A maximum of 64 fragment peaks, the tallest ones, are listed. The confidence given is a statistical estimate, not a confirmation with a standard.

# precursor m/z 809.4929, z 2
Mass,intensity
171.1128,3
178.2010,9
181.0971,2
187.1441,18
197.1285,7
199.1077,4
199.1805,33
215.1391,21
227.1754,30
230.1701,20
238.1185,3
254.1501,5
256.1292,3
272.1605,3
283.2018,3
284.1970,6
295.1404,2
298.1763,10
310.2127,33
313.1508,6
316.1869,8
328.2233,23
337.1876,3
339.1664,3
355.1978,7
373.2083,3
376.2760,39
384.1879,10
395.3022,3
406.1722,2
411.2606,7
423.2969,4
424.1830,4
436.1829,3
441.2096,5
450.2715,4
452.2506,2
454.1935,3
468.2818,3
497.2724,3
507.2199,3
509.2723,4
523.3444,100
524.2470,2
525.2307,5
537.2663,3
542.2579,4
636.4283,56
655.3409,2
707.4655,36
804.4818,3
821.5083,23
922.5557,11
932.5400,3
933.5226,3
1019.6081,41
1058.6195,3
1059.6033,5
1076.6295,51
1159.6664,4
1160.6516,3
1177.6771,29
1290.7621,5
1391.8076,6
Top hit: IITLTGPTNAIFK(tmt)
Estimated confidence: high
Mods: a TMT 6/10/11-plex tag on K13
Chemical formula: C73[13C]4H129N16[15N]O20
Explained intensity: 87%
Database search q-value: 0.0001
Measured neutral mass: 1616.971 Da
Order not fixed by the main ion series: none
Assigned peaks:
m/z 171.1128: int. PT-CO
m/z 181.0971: int. PT-H2O
m/z 187.1441: int. IT-CO
m/z 197.1285: int. IT-H2O
m/z 199.1077: int. PT
m/z 199.1805: a2
m/z 215.1391: int. IT
m/z 227.1754: b2
m/z 230.1701: tag ion
m/z 238.1185: int. TGP-H2O
m/z 254.1501: int. LTG-H2O
m/z 256.1292: int. TGP
m/z 272.1605: int. LTG
m/z 295.1404: int. PTN-H2O
m/z 298.1763: int. TLT-H2O
m/z 310.2127: b3-H2O
m/z 313.1508: int. PTN
m/z 316.1869: int. TLT
m/z 328.2233: b3
m/z 373.2083: int. TLTG
m/z 376.2760: y1
m/z 384.1879: int. PTNA
m/z 423.2969: b4-H2O
m/z 497.2724: int. PTNAI
m/z 523.3444: y2
m/z 636.4283: y3
m/z 707.4655: y4
m/z 804.4818: y5-NH3
m/z 821.5083: y5
m/z 922.5557: y6
m/z 1019.6081: y7
m/z 1058.6195: y8-H2O
m/z 1059.6033: y8-NH3
m/z 1076.6295: y8
m/z 1159.6664: y9-H2O
m/z 1160.6516: y9-NH3
m/z 1177.6771: y9
m/z 1290.7621: y10
m/z 1391.8076: y11

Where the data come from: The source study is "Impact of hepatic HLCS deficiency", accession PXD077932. The sample comes from Mus musculus. Digestion protease: trypsin. The mass spectrometer used was Orbitrap Fusion Lumos, with HCD as the fragmentation method.